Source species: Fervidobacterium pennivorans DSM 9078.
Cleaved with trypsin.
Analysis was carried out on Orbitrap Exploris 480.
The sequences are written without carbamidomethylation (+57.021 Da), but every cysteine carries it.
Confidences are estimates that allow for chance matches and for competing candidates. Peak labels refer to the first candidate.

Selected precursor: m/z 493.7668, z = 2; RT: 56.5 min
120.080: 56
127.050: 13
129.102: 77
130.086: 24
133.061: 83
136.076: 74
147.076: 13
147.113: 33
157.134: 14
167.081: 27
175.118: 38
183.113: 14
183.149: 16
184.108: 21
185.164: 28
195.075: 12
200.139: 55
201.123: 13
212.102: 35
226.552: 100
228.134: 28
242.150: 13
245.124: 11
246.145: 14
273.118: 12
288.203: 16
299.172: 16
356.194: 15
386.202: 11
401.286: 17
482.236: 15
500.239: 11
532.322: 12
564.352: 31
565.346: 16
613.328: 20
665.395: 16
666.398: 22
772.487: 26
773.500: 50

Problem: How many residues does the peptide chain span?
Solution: Peptide length = 9 residues.

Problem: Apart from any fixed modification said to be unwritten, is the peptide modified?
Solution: No.

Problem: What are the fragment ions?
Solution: 133.061 is y1; 246.145 is y2; 228.134 is b2; 299.172 is b3; 386.202 is b4; 500.239 is b5; 613.328 is b6; 356.194 is y3-H2O; 482.236 is b5-H2O; 200.139 is a2; 273.118 is int ASN

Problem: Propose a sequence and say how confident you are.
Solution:
- NIASNIQIN (confidence 99%)

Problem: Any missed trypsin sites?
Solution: It has none.

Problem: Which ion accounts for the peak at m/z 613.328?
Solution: Ion: b6. m/z: 613.328. Corresponds to the first 6 residues (NIASNI), charge 1+.

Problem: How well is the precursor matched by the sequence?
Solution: The computed m/z is 493.7669; the error is therefore -0.2 ppm.

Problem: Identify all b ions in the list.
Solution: b2, b3, b4, b5 and b6.